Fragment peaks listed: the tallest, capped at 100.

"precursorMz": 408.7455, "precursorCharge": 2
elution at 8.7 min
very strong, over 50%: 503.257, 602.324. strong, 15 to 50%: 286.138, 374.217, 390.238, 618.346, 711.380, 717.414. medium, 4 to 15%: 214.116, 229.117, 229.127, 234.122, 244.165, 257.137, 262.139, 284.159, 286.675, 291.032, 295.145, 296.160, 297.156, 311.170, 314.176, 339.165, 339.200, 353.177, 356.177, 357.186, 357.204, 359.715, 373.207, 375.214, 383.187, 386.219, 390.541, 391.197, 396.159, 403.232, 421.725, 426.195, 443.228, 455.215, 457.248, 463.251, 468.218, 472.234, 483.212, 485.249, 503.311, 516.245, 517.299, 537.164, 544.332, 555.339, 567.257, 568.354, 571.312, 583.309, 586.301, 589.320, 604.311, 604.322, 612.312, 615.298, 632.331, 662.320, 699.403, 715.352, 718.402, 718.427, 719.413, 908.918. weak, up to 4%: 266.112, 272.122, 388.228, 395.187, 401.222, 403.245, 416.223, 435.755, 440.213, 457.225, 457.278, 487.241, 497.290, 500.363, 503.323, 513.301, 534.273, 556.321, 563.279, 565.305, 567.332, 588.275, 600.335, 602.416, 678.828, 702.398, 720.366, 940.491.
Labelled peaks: y2 +DK at 262.139, y3 +K at 390.238, y4 +L at 503.323, y5 +D at 618.346, y6 +V at 717.414, b3 +VVD at 314.176, b5 +LK at 555.339, y3-17 at 373.207, y5-18 at 600.335, y6-18 at 699.403, b3-18 at 296.160
Peptide: VVDLKDK
Estimated confidence: 0.90
Mass error: +1.4 ppm
Explained intensity: 13%
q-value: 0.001
Source protein: Seed biotin-containing protein SBP65 (LOC101504303, A0A1S2XET4)
Protein positions: 355-361
Observed mass: 815.476 Da
Stretches of unproven order: D6-K7

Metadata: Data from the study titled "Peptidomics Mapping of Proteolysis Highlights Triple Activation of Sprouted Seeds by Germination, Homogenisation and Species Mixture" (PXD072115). Endogenous peptides loaded on EvoTips; EvoSep One 30 samples-per-day method on a C18 Endurance column (15 cm), 44 min gradient; timsTOF Pro positive mode with TIMS and PASEF data-dependent acquisition, m/z 100-1700. Mass spectrometer: timsTOF Pro.